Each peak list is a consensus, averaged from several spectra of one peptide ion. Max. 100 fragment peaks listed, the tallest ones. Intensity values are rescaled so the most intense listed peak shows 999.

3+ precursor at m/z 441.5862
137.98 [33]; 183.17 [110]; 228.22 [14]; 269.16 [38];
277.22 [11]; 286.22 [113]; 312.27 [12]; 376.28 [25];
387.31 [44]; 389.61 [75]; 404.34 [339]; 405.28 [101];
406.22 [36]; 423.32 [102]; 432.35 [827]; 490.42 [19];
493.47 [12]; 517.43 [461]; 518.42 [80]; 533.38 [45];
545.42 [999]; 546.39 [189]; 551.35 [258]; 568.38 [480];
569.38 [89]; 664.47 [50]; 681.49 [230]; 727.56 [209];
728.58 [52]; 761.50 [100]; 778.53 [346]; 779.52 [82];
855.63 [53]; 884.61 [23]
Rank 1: RQFLPLQHQR
Confidence in the match: 90%
Other possibilities: nothing close
Modifications: none
Monoisotopic mass: 1321.7367 Da
Share of listed intensity explained: 87%
Bond coverage: 4 of 9
Peak annotations: 545.42 = b4 | 432.35 = b3 | 568.38 = y4 | 517.43 = a4 | 778.53 = y6 | 404.34 = a3 | 551.35 = y4-17 | 681.49 = y5 | 727.56 = a6 | 546.39 = b4+i | 286.22 = y2-17 | 423.32 = y3-17 | 761.50 = y6-17 | 569.38 = y4+i | 779.52 = y6+i | 855.63 = a7 | 664.47 = y5-17

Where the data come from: The analysed material came from Zea mays. The fragmentation method was HCD. Fragment masses are of low resolution, good to about 0.5 m/z.